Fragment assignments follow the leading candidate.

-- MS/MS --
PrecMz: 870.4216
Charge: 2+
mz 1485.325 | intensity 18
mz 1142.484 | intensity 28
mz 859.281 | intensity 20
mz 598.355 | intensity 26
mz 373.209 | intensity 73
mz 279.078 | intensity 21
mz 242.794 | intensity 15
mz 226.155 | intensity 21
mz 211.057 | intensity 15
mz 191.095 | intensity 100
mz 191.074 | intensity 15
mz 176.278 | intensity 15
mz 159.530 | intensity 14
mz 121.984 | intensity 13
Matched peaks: 373.209 [y3 +PEK], 598.355 [y5 +PK], 1142.484 [b12]
Call: GSTGPDGHYQAAPKPEK
Posterior probability: 60%
Other possibilities: none in contention
Precursor neutral mass: 1738.829 Da

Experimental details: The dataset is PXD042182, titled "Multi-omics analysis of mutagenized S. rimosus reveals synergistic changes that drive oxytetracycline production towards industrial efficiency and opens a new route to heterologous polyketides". The specimen is from Streptomyces rimosus subsp. rimosus. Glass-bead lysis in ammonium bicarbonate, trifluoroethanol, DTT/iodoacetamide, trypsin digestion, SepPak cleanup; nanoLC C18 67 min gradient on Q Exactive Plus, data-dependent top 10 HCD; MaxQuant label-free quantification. The sample: material: cells. Peptides were produced with trypsin as the protease. Where isotope peaks gave a fragment's charge, it was converted to its singly charged m/z.